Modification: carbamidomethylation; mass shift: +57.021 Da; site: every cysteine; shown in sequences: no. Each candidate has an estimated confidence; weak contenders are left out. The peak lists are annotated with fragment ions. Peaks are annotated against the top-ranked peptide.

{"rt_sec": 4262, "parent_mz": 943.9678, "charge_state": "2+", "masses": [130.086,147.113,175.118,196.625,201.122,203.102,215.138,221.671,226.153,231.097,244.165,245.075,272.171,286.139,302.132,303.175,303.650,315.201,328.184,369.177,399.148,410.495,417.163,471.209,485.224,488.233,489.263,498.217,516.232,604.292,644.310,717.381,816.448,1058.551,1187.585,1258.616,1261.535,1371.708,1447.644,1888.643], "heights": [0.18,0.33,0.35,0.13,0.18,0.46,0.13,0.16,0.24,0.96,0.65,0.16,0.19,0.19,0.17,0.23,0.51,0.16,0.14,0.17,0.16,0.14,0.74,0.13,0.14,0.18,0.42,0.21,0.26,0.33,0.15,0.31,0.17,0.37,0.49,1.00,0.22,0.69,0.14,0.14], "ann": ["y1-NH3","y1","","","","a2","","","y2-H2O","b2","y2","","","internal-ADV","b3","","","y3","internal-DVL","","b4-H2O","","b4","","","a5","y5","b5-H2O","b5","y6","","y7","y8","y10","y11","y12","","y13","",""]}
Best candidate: TEADVLAENQVLDSSAPK 99%
Modifications: none
Calculated mass: 1885.9269 Da
Precursor error: -3.1 ppm
Share of listed intensity explained: 73%
Source protein: FMR1-interacting protein NUFIP1 (NUFIP1, Q9UHK0)
Location: 385-402
Neutral mass: 1885.921 Da
Stretches of unproven order: T1-E2, N9-Q10

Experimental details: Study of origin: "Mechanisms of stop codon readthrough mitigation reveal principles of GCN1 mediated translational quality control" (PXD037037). Species listed for the study: Caenorhabditis elegans and Homo sapiens. The digest was prepared with trypsin. Note that the data were acquired on Q Exactive HF with HCD fragmentation.